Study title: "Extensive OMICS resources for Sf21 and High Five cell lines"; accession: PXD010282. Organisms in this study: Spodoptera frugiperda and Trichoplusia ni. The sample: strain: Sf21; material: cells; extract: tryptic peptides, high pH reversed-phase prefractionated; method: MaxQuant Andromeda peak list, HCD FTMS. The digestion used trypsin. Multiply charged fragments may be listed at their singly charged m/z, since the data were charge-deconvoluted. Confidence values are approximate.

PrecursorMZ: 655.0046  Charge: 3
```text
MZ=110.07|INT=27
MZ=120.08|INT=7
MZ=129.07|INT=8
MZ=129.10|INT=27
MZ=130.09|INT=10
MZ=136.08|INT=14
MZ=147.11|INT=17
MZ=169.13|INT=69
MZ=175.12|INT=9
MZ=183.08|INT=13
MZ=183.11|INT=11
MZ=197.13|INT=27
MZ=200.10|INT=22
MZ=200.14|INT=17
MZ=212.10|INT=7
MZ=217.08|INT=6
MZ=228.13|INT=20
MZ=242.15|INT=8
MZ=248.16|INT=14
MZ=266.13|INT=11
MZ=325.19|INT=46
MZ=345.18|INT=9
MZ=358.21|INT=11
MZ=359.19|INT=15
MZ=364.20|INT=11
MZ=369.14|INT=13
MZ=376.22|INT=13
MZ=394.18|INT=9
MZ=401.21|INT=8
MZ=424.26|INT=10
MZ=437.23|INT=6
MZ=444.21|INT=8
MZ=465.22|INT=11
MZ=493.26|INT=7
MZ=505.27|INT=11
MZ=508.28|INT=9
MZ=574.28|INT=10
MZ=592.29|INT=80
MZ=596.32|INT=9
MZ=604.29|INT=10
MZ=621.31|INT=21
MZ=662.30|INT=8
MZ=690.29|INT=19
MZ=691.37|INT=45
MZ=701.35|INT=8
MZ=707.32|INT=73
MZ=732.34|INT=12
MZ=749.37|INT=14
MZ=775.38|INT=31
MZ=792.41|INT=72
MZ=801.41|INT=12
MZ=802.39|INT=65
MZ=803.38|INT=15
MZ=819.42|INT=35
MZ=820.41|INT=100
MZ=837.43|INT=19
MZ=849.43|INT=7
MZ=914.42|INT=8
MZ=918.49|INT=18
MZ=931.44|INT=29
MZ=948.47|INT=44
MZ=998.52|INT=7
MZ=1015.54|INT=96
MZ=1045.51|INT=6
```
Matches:
1) AQQHQNLQPVQVSEQTK (confidence 99%)
Modifications: none; Formula: C82H135N27O29; Precursor error: +0.0 ppm; Explained intensity: 83%; Protein: Uncharacterized protein LOC118268895 isoform X1 (LOC118268895, A0A9R0E7H7); Residues: 53-69; Protein's organism: Spodoptera frugiperda; Order taken from the database: A1-Q2, Q3-H4, Q5-N6
Fragment matches: 110.07 -> immonium H, 129.10 -> y1-18, 130.09 -> y1-17, 147.11 -> y1, 169.13 -> PV-28 internal, 183.08 -> b2-17, 197.13 -> PV internal, 200.10 -> b2, 200.14 -> NL-28 internal, 217.08 -> SE internal, 228.13 -> NL internal, 242.15 -> LQ internal, 248.16 -> y2, 266.13 -> QH internal, 325.19 -> QPV internal, 358.21 -> y3-18, 359.19 -> y3-17, 376.22 -> y3, 394.18 -> QQH internal, 401.21 -> y7-18^2, 424.26 -> PVQV internal, 437.23 -> a4, 444.21 -> QVSE internal, 465.22 -> b4, 493.26 -> HQNL internal, 505.27 -> y4, 574.28 -> y5-18, 592.29 -> y5, 690.29 -> b6-17, 691.37 -> y6, 707.32 -> b6, 792.41 -> a7, 801.41 -> y7-18, 802.39 -> b7-18, 803.38 -> b7-17, 819.42 -> y7, 820.41 -> b7, 849.43 -> b15-18^2, 918.49 -> y8, 931.44 -> b8-17, 948.47 -> b8, 998.52 -> y9-17, 1015.54 -> y9, 1045.51 -> b9